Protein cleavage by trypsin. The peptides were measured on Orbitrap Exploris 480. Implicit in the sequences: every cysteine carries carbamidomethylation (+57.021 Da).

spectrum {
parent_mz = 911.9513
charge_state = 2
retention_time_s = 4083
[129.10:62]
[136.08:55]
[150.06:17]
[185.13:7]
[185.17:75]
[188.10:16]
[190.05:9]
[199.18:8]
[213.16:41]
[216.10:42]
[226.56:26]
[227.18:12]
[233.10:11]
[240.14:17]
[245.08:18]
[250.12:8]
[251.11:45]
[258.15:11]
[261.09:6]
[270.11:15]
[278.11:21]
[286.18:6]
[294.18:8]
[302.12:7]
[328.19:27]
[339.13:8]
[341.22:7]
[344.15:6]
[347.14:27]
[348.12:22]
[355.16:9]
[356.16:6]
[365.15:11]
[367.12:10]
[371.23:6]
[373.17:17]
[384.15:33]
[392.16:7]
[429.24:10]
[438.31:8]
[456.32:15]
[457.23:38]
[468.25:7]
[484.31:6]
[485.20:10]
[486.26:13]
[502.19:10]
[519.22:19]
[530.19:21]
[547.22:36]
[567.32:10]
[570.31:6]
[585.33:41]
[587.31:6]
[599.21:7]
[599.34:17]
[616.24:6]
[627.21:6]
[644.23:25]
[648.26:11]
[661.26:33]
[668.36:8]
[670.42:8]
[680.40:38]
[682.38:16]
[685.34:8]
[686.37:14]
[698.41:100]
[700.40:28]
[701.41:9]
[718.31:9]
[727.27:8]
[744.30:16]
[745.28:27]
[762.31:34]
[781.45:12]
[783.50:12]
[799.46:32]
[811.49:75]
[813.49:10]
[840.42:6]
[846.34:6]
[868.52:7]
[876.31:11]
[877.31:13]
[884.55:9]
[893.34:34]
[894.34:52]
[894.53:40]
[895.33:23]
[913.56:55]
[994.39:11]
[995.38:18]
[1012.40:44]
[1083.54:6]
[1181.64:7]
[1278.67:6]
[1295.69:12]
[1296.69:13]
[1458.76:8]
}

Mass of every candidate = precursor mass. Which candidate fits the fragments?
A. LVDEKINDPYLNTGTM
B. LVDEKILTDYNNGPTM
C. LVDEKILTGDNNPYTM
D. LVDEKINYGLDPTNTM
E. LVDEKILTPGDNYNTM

(E)
Ion types: b and y; matched: 7 for A, 10 for B, 9 for C, 9 for D and 13 for E.

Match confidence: 99%
Marked peaks:
136.08	immonium Y
150.06	y1
185.17	a2
188.10	internal NT-CO
199.18	internal IL-CO
213.16	b2
216.10	internal NT
227.18	internal IL
233.10	y2-H2O
240.14	internal EK-H2O
245.08	internal DE
250.12	internal NY-CO
251.11	y2
258.15	internal EK
270.11	internal PGD
278.11	internal NY
328.19	b3
344.15	internal VDE
347.14	y3-H2O
348.12	y3-NH3
355.16	internal DEK-H2O
365.15	y3
371.23	internal EKI
373.17	internal DEK
384.15	internal PGDN
429.24	a4
456.32	internal KILT
457.23	b4
484.31	internal EKIL
486.26	internal DEKI
547.22	internal PGDNY
585.33	b5
661.26	internal PGDNYN
680.40	b6-H2O
698.41	b6
783.50	a7
811.49	b7
893.34	y8-H2O
894.34	y8-NH3
894.53	b8-H2O
994.39	y9-H2O
995.38	y9-NH3
1012.40	y9
1181.64	b11
1295.69	b12
1296.69	b12 isotope
1458.76	b13